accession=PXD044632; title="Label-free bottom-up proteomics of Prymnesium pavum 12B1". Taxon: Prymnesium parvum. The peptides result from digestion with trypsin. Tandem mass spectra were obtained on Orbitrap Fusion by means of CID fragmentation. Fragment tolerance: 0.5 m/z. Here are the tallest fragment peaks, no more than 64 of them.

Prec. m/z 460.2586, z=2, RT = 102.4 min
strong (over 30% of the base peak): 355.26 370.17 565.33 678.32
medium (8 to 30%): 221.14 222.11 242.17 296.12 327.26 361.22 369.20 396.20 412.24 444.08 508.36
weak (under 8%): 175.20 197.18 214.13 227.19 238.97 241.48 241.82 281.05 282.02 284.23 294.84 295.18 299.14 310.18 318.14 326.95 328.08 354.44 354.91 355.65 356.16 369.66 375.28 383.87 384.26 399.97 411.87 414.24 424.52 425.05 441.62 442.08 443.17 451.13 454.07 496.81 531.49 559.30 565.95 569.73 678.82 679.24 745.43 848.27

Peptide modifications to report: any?
No modification to report.

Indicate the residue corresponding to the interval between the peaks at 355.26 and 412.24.
The difference is 56.98, which corresponds to glycine (G), residue mass 57.02.

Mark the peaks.
175.20 (y1); 214.13 (a3); 242.17 (b3); 327.26 (a4); 355.26 (b4); 361.22 (y2); 384.26 (a5); 396.20 (y6^2); 412.24 (b5); 508.36 (y3); 559.30 (b6); 565.33 (y4); 678.32 (y5); 745.43 (b7)

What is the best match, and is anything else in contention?
AGILGFWR
Certainty: firm, 99%